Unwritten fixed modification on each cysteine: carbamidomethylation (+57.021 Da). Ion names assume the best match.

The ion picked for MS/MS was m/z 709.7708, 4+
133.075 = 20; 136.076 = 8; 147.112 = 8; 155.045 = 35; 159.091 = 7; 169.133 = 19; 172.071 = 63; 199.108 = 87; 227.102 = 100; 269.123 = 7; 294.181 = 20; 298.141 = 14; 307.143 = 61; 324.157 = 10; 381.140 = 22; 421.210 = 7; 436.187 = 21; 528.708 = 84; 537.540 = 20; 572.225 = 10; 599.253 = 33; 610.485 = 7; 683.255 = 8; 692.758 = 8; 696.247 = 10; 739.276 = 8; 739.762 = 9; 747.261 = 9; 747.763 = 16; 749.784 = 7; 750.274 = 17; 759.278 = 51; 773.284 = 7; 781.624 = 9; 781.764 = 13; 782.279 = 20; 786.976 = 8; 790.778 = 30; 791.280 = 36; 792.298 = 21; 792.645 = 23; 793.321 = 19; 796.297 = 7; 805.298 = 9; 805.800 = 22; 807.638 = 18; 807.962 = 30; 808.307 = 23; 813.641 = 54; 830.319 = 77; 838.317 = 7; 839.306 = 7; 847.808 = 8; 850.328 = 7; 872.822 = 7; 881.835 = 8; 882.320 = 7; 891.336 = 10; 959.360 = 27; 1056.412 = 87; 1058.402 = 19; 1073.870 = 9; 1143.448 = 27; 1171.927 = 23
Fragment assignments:
227.102 → int. PE
1056.412 → y8
199.108 → int. PE-CO
528.708 → y8(2+)
830.319 → y6
172.071 → b2
307.143 → y2
759.278 → y5
155.045 → b2-NH3
599.253 → y4
959.360 → y7
1143.448 → y9
805.800 → y13(2+)
381.140 → b4-NH3
436.187 → y3
294.181 → int. PPV
750.274 → int. PEACYE
298.141 → int. PEA
324.157 → int. PEP
572.225 → y9(2+)
147.112 → y1
136.076 → imm(Y)
269.123 → b3
421.210 → int. PEPP
Likeliest peptide: GNPEPPVSGEM(ox)DDNSLSPEACYECK and a calcium ion in place of two protons (+37.947 Da), position not fixed by the fragments
Match confidence: 75%
Could also be: GNPEP(ox)PVSGEMDDNSLSPEACYECK with a calcium ion in place of two protons (+37.947 Da); the site is not settled (prob. 5%); GNPEPP(ox)VSGEMDDNSLSPEACYECK with a calcium ion in place of two protons (+37.947 Da) (unlocalised) (prob. 5%)
The fragments leave the site open.
Protein: Fibrillin-1 (FBN1, P35555)
Taxon: Homo sapiens
Neutral mass: 2835.054 Da

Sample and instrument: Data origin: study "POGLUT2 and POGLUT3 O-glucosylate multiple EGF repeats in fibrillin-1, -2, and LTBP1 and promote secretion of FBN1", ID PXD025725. The sample material stems from Homo sapiens. Conditions of this sample: strain: HEK293T; material: recombinant protein purified from conditioned medium; genotype: POGLUT2 and POGLUT3 double knockout; protein: FBN1 C-terminal fragment. Protease used: trypsin. Instrument: Q Exactive, HCD.